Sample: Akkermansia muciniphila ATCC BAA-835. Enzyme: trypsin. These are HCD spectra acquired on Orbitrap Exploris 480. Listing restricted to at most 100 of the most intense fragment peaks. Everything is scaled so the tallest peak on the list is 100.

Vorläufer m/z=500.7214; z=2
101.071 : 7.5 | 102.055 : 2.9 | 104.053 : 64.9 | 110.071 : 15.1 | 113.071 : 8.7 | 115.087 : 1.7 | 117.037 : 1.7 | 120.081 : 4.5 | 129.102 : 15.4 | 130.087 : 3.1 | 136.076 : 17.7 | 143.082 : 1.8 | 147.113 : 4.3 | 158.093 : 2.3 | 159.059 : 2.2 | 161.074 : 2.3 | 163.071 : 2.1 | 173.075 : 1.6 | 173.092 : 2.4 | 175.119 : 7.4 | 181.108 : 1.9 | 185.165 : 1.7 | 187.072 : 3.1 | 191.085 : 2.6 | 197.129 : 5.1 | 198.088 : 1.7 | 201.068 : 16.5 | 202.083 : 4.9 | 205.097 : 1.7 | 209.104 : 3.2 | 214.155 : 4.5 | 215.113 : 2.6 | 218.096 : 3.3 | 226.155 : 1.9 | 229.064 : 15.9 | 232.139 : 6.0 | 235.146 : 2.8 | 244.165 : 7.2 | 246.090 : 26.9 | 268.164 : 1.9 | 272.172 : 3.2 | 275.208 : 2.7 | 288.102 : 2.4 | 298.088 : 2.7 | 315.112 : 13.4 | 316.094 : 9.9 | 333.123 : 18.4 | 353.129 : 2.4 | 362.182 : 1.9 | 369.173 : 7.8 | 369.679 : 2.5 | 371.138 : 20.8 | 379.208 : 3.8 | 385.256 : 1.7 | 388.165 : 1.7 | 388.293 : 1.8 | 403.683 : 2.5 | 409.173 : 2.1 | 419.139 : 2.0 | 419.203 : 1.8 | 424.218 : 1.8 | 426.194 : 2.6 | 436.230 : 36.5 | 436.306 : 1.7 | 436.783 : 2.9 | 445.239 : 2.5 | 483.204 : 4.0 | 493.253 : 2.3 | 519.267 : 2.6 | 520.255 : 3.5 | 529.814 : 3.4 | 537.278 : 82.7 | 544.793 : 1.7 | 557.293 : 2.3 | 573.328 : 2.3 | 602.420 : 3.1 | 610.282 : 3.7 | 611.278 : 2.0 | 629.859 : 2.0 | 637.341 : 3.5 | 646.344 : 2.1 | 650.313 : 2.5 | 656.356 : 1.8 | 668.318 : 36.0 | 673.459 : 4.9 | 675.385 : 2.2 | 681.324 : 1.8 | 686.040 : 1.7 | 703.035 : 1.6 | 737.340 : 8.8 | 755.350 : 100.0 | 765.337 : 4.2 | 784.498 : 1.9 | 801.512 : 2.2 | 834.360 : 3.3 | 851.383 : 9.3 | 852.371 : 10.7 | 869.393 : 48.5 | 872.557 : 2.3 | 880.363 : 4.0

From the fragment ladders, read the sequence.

The precursor at m/z 500.7214, charge 2+, has a neutral mass of 999.428 Da.

Here is the y series, read from the C-terminus and starting from water plus a proton (19.018):
y1 175.119: +156.101 = R
y2 232.139: +57.020 = G
y3 379.208: +147.069 = F
y4 436.230: +57.022 = G
y5 537.278: +101.048 = T
y6 668.318: +131.040 = M
y7 755.350: +87.032 = S
y8 869.393: +114.043 = N
Last y ion to MH+: 131.04 = M

Stepping through the b ions from the N-terminus, beginning from a proton (1.007):
b2 246.090: +245.083 = a gap (could be M + N, in either order)
b3 333.123: +87.033 = S

This spectrum was matched to MNSMTGFGR, which has a computed mass of 999.427 Da.

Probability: 0.99
Explained peaks: Imm-M (104.053), Imm-F (120.081), y1-NH3 (158.093), y1 (175.119), NS internal (202.083), GF internal (205.097), y2-NH3 (215.113), a2 (218.096), b2-NH3 (229.064), y2 (232.139), b2 (246.090), b3-H2O (315.112), b3-NH3 (316.094), b3 (333.123), y3-NH3 (362.182), y7-H2O(2+) (369.173), y3 (379.208), y4-NH3 (419.203), y8-H2O(2+) (426.194), y4 (436.230), y5-H2O (519.267), y5-NH3 (520.255), y5 (537.278), y6-H2O (650.313), y6 (668.318), y7-H2O (737.340), y7 (755.350), y8-H2O (851.383), y8-NH3 (852.371), y8 (869.393)
Probable co-eluting peptide: QLAEGEAQATLLKK (3+, m/z 500.62): y1 (147.113), y2 (275.208), y3 (388.293), y5 (602.420), y6 (673.459), y8 (872.557)